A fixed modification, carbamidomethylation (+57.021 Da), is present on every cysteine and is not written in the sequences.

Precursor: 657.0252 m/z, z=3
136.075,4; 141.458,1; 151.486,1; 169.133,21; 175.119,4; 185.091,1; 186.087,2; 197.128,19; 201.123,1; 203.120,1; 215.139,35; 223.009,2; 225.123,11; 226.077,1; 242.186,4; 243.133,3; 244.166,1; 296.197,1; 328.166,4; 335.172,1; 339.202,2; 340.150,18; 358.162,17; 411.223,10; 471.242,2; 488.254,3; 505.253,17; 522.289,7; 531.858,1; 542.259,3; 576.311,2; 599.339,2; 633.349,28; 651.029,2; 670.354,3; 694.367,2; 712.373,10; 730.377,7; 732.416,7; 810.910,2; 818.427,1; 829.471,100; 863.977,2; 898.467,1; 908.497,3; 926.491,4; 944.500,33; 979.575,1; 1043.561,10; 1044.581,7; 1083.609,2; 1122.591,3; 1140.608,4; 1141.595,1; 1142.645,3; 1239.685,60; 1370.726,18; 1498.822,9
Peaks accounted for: y1+ = 175.119, y4+ = 505.253, y5+ = 633.349, y6+ = 732.416, y7+ = 829.471, y8+ = 944.500, y9+ = 1043.561, y9++ = 522.289, y10+ = 1142.645, y11+ = 1239.685, y12+ = 1370.726, y13+ = 1498.822, y15++ = 863.977, b2+ = 243.133, b3+ = 358.162, b4+ = 471.242, b5+ = 599.339, b6+ = 730.377, b8+ = 926.491, b10+ = 1140.608, b2-H2O+ = 225.123, b3-H2O+ = 340.150, b6-H2O+ = 712.373, b8-H2O+ = 908.497, b10-H2O+ = 1122.591, a2+ = 215.139, precursor-H2O+++ = 651.029, internal PV-CO = 169.133, internal PV = 197.128, internal LK = 242.186, internal PVV = 296.197, internal MPV = 328.166, internal PVVD = 411.223, internal DLKM = 488.254
Sequences that fit:
1. ELDLKMPVVDPVKCVAR, probability 99%
PTMs: only the fixed ones
Molecular formula: C86H149N23O25S2
Precursor error: +0.1 ppm
Bond coverage: 13 of 16
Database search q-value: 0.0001
Protein: Transcription initiation factor IIB (tfb1, A0A060HC45)
Residues: 207-223
Neutral mass: 1968.054 Da
Residues the ladder does not order: E1-L2, C14-A16

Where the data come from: Organism of origin: Nitrososphaera viennensis EN76. Conditions of this sample: strain: EN76; material: cells; treatment: copper limitation (TETA chelator); time: 13 days; extract: TRIzol protein extract. Proteolysis was carried out with trypsin. The peptides were measured on Q Exactive Plus. Where isotope peaks gave a fragment's charge, it was converted to its singly charged m/z.